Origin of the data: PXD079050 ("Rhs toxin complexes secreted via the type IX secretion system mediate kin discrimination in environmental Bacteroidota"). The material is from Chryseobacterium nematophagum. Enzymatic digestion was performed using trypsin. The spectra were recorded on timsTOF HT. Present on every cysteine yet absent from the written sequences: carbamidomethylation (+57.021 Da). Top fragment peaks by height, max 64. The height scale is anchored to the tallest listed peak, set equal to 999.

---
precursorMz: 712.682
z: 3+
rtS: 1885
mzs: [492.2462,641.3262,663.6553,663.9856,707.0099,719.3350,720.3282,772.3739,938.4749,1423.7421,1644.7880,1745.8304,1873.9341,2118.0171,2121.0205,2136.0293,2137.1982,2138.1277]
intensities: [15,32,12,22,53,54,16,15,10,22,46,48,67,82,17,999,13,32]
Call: FDKTTFDYGTIKPSSDGTR
Chance of being right: 0.90
Mods: none
Formula: C94H142N24O33
Theoretical neutral mass: 2135.0171 Da
Observed mass: 2135.024 Da
Termini: one end was not made by the enzyme
Residues the ladder does not order: F6-D7, Y8-K12, P13-R19
Ion assignments: 492.2462 = b4+, 641.3262 = y12++, 663.6553 = y18+++, 663.9856 = y18+++ iso1, 707.0099 = precursor-NH3+++, 719.3350 = y7+, 772.3739 = y14++, 1644.7880 = y15+, 1745.8304 = y16+, 1873.9341 = y17+, 2136.0293 = precursor+